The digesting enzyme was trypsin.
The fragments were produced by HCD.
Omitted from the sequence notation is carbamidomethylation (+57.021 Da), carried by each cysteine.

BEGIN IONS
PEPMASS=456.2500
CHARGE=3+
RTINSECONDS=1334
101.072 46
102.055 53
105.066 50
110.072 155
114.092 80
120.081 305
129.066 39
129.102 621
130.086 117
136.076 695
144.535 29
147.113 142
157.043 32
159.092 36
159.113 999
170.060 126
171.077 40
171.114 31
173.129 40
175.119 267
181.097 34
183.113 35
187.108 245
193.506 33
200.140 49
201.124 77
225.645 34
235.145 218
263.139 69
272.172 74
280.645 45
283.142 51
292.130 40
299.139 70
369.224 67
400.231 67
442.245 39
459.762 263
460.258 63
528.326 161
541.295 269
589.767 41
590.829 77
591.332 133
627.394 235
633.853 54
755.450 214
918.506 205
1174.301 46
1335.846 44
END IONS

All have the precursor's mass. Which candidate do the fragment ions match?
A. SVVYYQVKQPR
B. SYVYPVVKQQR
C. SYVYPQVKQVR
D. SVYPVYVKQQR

The answer is SVVYYQVKQPR, option A. Matches among the b and y ions: 10 for A, 1 for B, 1 for C and 3 for D.

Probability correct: 0.90
Marked peaks: 101.072 -> imm. Q, 136.076 -> imm. Y, 159.113 -> a2, 175.119 -> y1, 187.108 -> b2, 235.145 -> internal VY-CO, 263.139 -> internal VY, 272.172 -> y2, 292.130 -> internal YQ, 400.231 -> y3, 459.762 -> y7^2, 528.326 -> y4, 541.295 -> y8^2, 590.829 -> y9^2, 627.394 -> y5, 755.450 -> y6